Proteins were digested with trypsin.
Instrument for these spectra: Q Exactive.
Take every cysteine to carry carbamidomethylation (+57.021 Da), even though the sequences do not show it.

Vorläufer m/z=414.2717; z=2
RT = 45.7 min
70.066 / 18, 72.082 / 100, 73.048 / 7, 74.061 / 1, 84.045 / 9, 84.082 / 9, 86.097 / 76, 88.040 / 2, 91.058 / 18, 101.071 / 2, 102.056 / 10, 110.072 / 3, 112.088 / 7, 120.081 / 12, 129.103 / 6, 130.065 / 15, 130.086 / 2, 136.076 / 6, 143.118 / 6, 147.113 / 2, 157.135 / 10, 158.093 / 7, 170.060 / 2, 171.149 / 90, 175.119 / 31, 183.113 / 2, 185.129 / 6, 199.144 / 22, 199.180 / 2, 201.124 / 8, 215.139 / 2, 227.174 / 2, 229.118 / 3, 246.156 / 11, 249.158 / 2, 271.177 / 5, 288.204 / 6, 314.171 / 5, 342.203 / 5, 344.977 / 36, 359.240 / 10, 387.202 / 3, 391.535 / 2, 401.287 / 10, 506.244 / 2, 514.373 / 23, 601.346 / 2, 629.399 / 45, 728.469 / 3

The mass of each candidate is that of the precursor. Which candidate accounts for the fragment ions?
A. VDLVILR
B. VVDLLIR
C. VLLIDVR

B, which is VVDLLIR.

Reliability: confident
Assigned peaks:
* 72.082 = imm. V
* 171.149 = a2
* 86.097 = imm. L/I
* 629.399 = y5
* 175.119 = y1
* 514.373 = y4
* 199.144 = b2
* 401.287 = y3
* 201.124 = internal DL-CO
* 112.088 = imm. R-NH3
* 158.093 = y1-NH3
* 288.204 = y2
* 342.203 = internal DLL
* 271.177 = y2-NH3
* 314.171 = b3
* 728.469 = y6
* 229.118 = internal DL
* 199.180 = internal LL-CO
* 227.174 = internal LL
* 88.040 = imm. D